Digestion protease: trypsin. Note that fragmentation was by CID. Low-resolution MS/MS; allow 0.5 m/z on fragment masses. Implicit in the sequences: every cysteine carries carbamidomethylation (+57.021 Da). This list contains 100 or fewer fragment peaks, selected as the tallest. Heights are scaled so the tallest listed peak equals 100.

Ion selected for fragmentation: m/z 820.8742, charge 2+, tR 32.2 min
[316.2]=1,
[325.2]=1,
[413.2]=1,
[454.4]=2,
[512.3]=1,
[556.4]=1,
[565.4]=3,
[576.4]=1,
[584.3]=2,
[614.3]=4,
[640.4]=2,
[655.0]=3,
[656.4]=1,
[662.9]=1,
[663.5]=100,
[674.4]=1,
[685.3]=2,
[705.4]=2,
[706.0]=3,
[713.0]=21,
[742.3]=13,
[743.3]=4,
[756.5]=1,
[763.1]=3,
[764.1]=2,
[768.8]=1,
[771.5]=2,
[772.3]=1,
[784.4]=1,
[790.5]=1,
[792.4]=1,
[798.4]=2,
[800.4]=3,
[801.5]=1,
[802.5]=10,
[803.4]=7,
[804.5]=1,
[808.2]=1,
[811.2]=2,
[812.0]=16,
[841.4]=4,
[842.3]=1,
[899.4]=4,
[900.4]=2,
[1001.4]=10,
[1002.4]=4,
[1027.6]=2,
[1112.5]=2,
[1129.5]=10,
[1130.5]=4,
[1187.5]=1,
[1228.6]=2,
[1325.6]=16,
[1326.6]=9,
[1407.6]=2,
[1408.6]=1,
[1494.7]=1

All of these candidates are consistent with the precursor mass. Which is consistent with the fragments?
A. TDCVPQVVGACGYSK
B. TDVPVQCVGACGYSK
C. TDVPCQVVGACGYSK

B.

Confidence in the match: 0.99
Marked peaks: 614.3 = y(5); 685.3 = y(6); 742.3 = y(7); 841.4 = y(8); 1001.4 = y(9); 1129.5 = y(10); 565.4 = y(10)(2+); 1228.6 = y(11); 1325.6 = y(12); 663.5 = y(12)(2+); 713.0 = y(13)(2+); 640.4 = b(6); 800.4 = b(7); 899.4 = b(8); 1027.6 = b(10); 1187.5 = b(11); 1494.7 = b(14); 1112.5 = y(10)-NH3; 812.0 = precursor-H2O(2+); 743.3 = y(7) iso1; 801.5 = b(7) iso1; 842.3 = y(8) iso1; 900.4 = b(8) iso1; 1002.4 = y(9) iso1; 1130.5 = y(10) iso1; 1326.6 = y(12) iso1